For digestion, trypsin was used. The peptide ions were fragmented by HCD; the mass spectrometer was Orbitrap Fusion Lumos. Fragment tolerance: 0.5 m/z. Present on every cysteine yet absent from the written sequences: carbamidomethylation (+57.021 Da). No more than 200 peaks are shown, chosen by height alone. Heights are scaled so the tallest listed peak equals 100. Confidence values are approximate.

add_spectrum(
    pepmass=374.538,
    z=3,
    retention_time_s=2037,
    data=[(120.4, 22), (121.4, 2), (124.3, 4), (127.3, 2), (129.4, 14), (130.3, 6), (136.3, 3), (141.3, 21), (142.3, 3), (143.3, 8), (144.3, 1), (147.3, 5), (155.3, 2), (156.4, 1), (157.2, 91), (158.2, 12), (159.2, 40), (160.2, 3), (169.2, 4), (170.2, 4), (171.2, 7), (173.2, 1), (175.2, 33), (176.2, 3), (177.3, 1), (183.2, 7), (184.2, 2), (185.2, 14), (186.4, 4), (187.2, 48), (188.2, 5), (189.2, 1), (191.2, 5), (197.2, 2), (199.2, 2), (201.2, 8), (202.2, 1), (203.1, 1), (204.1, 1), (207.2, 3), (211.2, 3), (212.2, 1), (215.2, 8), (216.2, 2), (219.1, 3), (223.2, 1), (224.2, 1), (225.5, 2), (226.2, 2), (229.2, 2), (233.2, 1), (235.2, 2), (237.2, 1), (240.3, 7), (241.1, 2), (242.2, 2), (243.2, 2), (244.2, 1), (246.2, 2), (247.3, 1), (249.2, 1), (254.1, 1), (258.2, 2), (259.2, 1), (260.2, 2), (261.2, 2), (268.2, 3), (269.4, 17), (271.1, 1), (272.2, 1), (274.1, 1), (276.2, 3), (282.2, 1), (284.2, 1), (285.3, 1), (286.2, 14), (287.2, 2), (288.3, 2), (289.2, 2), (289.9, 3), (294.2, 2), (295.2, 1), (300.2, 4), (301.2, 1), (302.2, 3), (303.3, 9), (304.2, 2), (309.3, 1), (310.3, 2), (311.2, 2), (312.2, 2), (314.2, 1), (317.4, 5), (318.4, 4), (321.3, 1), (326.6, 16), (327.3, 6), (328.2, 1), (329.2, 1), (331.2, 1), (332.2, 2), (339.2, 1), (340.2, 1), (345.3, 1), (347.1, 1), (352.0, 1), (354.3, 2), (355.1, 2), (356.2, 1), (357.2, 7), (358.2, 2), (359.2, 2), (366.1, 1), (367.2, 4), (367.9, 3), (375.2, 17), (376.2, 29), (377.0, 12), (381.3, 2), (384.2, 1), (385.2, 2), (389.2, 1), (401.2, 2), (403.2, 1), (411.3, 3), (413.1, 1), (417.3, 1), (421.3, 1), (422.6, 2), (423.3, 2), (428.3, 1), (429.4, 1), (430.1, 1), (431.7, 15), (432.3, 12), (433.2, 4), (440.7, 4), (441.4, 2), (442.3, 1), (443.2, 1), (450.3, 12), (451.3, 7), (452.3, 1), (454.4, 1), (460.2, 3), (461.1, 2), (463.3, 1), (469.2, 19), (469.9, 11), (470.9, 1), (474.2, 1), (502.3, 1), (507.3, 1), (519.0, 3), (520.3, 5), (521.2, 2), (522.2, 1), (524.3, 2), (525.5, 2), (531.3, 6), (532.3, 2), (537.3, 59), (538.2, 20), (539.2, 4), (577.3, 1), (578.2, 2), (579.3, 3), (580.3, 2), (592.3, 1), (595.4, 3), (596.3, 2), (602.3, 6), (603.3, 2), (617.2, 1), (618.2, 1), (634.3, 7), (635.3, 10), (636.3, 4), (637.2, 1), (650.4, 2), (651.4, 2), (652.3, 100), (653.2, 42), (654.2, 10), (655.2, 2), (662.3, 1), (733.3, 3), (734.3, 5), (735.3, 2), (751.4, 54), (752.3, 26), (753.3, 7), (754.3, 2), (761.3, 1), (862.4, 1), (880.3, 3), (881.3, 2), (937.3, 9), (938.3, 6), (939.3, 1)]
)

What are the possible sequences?
ALGEVDSFKR
Confidence: 99%
Alternatives: n/a

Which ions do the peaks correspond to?
y1 = 175.2; y2 = 303.3; y3 = 450.3; y4 = 537.3; y4²⁺ = 269.4; y5 = 652.3; y5²⁺ = 326.6; y6 = 751.4; y7 = 880.3; y7²⁺ = 440.7; y8 = 937.3; y8²⁺ = 469.2; b2 = 185.2; y2-NH3 = 286.2; y5-NH3 = 635.3; y7-H2O²⁺ = 431.7; a2 = 157.2; y4 13C = 538.2; y5-NH3 13C = 636.3; y5 13C = 653.2; y6 13C = 752.3; y7 13C = 881.3; y8 13C = 938.3

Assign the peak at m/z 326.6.
m/z 326.6 represents y5²⁺, namely the last 5 residues (DSFKR), charge 2+.

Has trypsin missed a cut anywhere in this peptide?
Yes, 1; the enzyme did not cut after K9.

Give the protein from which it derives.
Tropomyosin (A0A913X8Z2), residues 45 to 54.